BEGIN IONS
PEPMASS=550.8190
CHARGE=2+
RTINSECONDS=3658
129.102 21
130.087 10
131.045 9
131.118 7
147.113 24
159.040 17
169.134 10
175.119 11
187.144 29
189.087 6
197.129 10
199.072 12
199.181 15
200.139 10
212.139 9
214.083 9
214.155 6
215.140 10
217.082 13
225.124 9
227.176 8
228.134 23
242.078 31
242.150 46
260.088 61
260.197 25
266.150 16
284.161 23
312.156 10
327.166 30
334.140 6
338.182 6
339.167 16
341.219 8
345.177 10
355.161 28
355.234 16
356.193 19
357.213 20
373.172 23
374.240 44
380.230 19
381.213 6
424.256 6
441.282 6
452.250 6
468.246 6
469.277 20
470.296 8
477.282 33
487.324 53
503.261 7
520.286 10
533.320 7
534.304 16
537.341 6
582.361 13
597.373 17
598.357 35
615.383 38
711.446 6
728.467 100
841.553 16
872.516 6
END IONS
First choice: (+43.01)-DTILQLNLK 0.99
Modified residues: carbamylation on the N-terminus
Chemical formula: C48H85N13O16
Calculated mass: 1099.6237 Da
Precursor error: -0.3 ppm
Intensity explained: 70%
Observed mass: 1099.623 Da
Residues the ladder does not order: none
Matched peaks: 147.113 y(1)+ | 260.197 y(2)+ | 374.240 y(3)+ | 487.324 y(4)+ | 615.383 y(5)+ | 728.467 y(6)+ | 841.553 y(7)+ | 159.040 b(1)+ | 260.088 b(2)+ | 373.172 b(3)+ | 129.102 y(1)-H2O+ | 130.087 y(1)-NH3+ | 357.213 y(3)-NH3+ | 470.296 y(4)-NH3+ | 598.357 y(5)-NH3+ | 711.446 y(6)-NH3+ | 242.078 b(2)-H2O+ | 355.161 b(3)-H2O+ | 468.246 b(4)-H2O+ | 131.045 a(1)+ | 345.177 a(3)+ | 187.144 internal TI-CO | 197.129 internal TI-H2O | 199.181 internal IL-CO | 200.139 internal LN-CO | 214.155 internal LQ-CO | 215.140 internal TI | 227.176 internal IL | 228.134 internal LN | 242.150 internal LQ | 341.219 internal LNL | 355.234 internal ILQ | 356.193 internal QLN | 469.277 internal LQLN

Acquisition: Organism(s): Homo sapiens. Protease for the digest: trypsin. The method of fragmentation was HCD.